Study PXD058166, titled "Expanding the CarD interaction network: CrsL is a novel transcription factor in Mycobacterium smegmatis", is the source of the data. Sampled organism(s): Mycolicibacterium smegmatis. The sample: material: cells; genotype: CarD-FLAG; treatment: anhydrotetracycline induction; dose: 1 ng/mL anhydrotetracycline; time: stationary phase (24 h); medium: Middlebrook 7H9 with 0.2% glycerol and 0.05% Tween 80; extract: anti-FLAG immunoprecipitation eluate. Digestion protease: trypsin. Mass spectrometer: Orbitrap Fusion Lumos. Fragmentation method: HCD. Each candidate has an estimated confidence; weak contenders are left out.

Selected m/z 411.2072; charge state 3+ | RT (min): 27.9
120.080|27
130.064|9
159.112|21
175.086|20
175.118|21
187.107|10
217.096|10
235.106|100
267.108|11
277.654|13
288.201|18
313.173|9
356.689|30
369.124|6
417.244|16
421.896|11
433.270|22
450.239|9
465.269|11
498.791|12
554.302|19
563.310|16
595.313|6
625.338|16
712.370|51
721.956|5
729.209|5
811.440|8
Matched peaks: 120.080 (imm F); 159.112 (int(SV-CO)); 175.118 (y1); 187.107 (int(SV)); 235.106 (a2); 267.108 (int(HE)); 277.654 (y4++); 288.201 (y2); 313.173 (y5++); 356.689 (y6++); 417.244 (y3); 554.302 (y4); 625.338 (y5); 712.370 (y6); 811.440 (y7)
Top candidate: DFASVSAHELR
Conf.: firm
Elemental formula: C53H82N16O18
Theoretical neutral mass: 1230.5993 Da
Precursor error: +0.4 ppm
Intensity explained: 72%
Cleavages seen: 7 of 10
Source protein: histidine kinase (MSMEG_5663, A0R408)
Taxon: Mycolicibacterium smegmatis
Stretches of unproven order: D1-S4